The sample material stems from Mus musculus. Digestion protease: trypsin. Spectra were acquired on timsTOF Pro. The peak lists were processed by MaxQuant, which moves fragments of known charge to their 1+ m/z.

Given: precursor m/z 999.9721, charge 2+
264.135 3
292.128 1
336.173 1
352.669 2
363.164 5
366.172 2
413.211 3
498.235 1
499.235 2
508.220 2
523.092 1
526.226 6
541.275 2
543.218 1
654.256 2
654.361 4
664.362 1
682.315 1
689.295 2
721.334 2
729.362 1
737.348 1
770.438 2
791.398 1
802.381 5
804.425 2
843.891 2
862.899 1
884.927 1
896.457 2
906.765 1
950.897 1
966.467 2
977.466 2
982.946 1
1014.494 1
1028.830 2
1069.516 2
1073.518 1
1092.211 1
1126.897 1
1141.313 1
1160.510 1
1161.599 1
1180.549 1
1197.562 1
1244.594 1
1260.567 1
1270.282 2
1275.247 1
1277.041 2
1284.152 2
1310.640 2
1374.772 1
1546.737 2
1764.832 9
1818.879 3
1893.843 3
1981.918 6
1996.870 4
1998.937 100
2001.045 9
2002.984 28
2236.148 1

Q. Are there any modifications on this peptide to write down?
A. Modifications to report: none.

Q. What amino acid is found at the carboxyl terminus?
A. It is lysine (K).

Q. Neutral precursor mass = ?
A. M = (m/z − 1.00728) × 2 = 1997.930 Da.

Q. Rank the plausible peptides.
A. SFQYYLENNWLQHEK, very strong

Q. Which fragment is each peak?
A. b3 at 363.164; y3 at 413.211; a4 at 498.235; b4-H2O at 508.220; b4 at 526.226; y4 at 541.275; y5 at 654.361; b5 at 689.295; y11^2+ at 737.348; b6 at 802.381; y9-NH3 at 1180.549; y9 at 1197.562; y10 at 1310.640; y13 at 1764.832; parent at 1998.937